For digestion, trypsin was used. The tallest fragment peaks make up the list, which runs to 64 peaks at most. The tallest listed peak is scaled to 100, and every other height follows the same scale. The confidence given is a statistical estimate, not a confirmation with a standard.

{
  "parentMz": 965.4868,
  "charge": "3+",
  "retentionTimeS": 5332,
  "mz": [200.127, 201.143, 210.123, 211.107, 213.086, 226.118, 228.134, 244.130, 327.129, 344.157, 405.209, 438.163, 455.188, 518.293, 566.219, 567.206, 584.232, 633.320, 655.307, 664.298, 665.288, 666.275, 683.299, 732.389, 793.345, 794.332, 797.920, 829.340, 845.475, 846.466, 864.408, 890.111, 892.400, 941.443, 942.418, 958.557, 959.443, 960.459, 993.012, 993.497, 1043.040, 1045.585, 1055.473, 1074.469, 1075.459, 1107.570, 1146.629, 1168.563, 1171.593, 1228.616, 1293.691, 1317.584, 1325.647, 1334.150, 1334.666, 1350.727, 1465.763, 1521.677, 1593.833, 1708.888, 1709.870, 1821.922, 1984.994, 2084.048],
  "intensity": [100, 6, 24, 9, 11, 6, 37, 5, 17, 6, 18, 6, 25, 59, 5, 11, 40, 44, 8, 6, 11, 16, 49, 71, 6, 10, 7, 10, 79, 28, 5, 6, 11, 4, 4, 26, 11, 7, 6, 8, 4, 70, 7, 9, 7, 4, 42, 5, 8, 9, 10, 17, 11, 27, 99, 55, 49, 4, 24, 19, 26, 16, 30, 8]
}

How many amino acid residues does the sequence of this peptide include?
It contains 25 residues.

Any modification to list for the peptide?
No, nothing to report.

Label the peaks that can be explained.
405.21 y3 +TER, 518.29 y4 +I, 633.32 y5 +D, 732.39 y6 +V, 845.48 y7 +I, 958.56 y8 +I, 1045.59 y9 +S, 1146.63 y10 +T, 1293.69 y11 +F, 1350.73 y12 +G, 1465.76 y13 +D, 1593.83 y14 +K, 1708.89 y15 +D, 1984.99 y17 +YI, 993.01 y17^2, 1334.15 y23^2, 228.13 b2 +QV, 1325.65 y23-NH3^2, 210.12 b2-H2O, 211.11 b2-NH3, 664.30 b6-H2O, 665.29 b6-NH3, 793.35 b7-H2O, 794.33 b7-NH3, 1055.47 b9-H2O, 1168.56 b10-H2O, 213.09 PD internal, 244.13 DK internal, 327.13 PDN internal, 455.19 PDNQ internal, 584.23 PDNQE internal, 683.30 PDNQEV internal

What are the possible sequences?
* QVPDNQEVYIDKDGFTSIIVDITER, almost certain, 98%